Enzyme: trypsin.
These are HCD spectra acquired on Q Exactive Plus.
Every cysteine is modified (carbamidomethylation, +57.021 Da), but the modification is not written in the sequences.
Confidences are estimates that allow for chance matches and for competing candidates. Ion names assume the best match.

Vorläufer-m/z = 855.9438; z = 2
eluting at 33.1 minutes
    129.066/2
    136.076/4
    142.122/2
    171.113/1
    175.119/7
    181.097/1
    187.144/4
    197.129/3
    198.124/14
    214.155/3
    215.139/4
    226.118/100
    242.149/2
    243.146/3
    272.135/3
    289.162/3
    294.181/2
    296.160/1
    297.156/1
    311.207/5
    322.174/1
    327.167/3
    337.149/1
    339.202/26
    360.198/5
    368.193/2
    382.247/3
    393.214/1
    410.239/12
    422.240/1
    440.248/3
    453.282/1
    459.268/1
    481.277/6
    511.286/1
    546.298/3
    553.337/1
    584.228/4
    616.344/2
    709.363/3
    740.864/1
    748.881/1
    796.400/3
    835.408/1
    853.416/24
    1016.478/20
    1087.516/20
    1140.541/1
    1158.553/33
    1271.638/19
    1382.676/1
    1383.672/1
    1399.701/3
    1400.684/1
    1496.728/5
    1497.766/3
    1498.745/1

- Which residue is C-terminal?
  Arginine, symbol R.

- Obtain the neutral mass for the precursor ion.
  1709.873 Da. Working: subtract the proton mass 1.00728 from the m/z, then multiply by 2.

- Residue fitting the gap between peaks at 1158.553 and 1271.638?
  For a gap of 113.085, the match is leucine or isoleucine (L/I), with residue mass 113.084.

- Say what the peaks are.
  175.119 [y1 +R] | 289.162 [y2 +N] | 360.198 [y3 +A] | 459.268 [y4 +V] | 546.298 [y5 +S] | 709.363 [y6 +Y] | 796.400 [y7 +S] | 853.416 [y8 +G] | 1158.553 [y11 +SAF] | 1271.638 [y12 +I] | 1399.701 [y13 +Q] | 748.881 [y14(2+) +P] | 215.139 [b2 +LT] | 440.248 [b4 +PQ] | 553.337 [b5 +I] | 272.135 [y2-NH3] | 835.408 [y8-H2O] | 1140.541 [y11-H2O] | 1382.676 [y13-NH3] | 197.129 [b2-H2O] | 294.181 [b3-H2O] | 422.240 [b4-H2O] | 187.144 [a2] | 327.167 [int(TPQ)] | 339.202 [int(PQI)] | 136.076 [immonium Y] | 1383.672 [y13-NH3 iso1]

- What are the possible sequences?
  LTPQISAFGSYSVANR
Estimated probability: 0.95

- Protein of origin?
  TonB-dependent receptor (LMG27198_07800, A0A9W6GRV6, Methylocystis echinoides), residues 531 to 546.